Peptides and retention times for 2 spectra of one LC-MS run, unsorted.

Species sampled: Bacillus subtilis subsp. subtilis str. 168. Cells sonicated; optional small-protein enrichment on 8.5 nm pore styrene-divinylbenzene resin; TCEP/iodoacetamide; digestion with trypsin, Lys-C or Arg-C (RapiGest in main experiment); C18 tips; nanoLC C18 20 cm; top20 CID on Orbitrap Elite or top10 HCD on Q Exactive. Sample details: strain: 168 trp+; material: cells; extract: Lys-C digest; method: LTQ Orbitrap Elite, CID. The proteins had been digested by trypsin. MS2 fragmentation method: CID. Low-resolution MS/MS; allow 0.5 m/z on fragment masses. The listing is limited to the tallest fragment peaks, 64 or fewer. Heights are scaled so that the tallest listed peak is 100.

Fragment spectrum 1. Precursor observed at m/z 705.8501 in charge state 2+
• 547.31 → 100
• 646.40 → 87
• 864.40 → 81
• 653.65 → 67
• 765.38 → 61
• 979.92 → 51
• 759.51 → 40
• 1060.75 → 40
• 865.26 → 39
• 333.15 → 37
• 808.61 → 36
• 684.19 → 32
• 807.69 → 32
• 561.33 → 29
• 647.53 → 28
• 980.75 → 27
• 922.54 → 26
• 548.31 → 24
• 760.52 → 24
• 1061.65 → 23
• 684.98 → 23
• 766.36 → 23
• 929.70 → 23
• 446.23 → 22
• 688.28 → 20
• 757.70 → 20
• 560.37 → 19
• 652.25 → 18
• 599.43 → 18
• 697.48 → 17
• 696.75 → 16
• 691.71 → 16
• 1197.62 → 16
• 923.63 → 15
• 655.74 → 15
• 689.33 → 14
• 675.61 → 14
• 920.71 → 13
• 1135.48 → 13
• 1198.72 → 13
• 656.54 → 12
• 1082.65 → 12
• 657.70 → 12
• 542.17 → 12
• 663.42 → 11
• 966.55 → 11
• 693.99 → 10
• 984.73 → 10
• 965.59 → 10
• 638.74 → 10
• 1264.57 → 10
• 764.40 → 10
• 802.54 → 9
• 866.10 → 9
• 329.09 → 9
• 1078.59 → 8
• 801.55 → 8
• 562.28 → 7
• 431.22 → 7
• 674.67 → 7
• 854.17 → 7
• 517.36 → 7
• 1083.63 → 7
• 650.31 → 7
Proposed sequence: [+43.0058]-GIDC[+57.0215]YIVTLGEK (high, 90%)
Peak annotations:
547.31,y5
646.40,y6
864.40,b7
765.38,b6
759.51,y7
865.26,b7 isotope
333.15,y3
647.53,y6 isotope
922.54,y8
548.31,y5 isotope
760.52,y7 isotope
766.36,b6 isotope
446.23,y4
652.25,b5
599.43,y10++
696.75,precursor-H2O++
1197.62,y10
923.63,y8 isotope
1135.48,b10
1198.72,y10 isotope
1082.65,y9
965.59,b8
1264.57,b11
329.09,b3
1078.59,b9
1083.63,y9 isotope
tR = 128.2 min

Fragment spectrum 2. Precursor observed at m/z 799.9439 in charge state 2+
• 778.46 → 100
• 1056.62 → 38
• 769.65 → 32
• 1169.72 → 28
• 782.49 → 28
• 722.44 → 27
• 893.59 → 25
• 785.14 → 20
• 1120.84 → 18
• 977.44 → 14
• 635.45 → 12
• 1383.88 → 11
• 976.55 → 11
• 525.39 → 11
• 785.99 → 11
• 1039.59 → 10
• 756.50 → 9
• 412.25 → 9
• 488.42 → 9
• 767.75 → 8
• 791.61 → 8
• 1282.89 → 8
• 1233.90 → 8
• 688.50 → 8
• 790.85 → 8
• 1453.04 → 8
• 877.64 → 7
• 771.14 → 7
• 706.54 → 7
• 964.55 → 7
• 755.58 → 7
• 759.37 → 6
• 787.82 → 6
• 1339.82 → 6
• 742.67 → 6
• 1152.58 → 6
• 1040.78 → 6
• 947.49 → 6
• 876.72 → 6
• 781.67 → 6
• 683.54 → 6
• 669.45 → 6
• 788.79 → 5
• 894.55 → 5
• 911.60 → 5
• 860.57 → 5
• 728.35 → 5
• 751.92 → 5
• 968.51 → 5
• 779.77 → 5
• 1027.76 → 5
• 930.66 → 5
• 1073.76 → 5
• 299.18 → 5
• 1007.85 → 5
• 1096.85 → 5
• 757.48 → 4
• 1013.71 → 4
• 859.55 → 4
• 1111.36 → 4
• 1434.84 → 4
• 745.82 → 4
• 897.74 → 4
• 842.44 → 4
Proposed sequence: SQTILYK[+43.0058]SFDIIK (high, 90%)
Peak annotations:
1056.62,y8
1169.72,y9
722.44,y6
893.59,y7
635.45,y5
1383.88,y11
525.39,b5-H2O
1039.59,y8-NH3
756.50,y12++
412.25,b4-H2O
488.42,y4
1282.89,y10
688.50,b6-H2O
877.64,b7
706.54,b6
964.55,b8
1339.82,b11
1040.78,y8-NH3 isotope
947.49,b8-NH3
894.55,y7 isotope
860.57,b7-NH3
299.18,b3-H2O
859.55,b7-H2O
1434.84,b12-H2O
tR = 111.7 min